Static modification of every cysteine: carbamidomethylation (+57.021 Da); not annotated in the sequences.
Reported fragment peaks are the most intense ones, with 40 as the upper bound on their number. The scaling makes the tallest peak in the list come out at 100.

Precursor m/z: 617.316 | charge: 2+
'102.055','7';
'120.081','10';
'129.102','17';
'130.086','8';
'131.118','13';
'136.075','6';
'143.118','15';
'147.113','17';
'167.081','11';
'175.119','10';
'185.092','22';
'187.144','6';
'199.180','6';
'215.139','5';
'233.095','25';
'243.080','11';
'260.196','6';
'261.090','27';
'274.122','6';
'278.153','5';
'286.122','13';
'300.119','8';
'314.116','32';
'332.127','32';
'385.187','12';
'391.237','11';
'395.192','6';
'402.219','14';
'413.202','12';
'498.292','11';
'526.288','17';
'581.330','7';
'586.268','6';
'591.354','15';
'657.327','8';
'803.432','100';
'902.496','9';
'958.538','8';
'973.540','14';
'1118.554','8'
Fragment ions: a1 102.055 | y1-H2O 129.102 | y1-NH3 130.086 | y1 147.113 | a2 233.095 | b2-H2O 243.080 | b2 261.090 | y2 278.153 | int(PDS) 300.119 | b3-H2O 314.116 | b3 332.127 | y3 391.237 | y7++ 402.219 | int(PDSL) 413.202 | int(PDSLL) 526.288 | y5 591.354 | int(PDSLLM) 657.327 | y7 803.432 | y8 902.496 | y9 973.540
Interpretation: EMAVPDSLLMK, 99%
Modifications: none
Theoretical neutral mass: 1232.6145 Da
Intensity explained: 68%
Bond coverage: 7 of 10
From protein: Adenylate kinase 8 (AK8, Q96MA6)
Location: 324-334
Stretches of unproven order: E1-M2, P5-D6, S7-L8

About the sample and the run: Taxon: Homo sapiens. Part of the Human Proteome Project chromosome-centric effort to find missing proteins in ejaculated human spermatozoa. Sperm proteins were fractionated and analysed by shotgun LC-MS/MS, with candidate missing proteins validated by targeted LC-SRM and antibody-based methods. The sample: material: ejaculated spermatozoa. Proteins were digested with trypsin. Method used for fragmentation: HCD.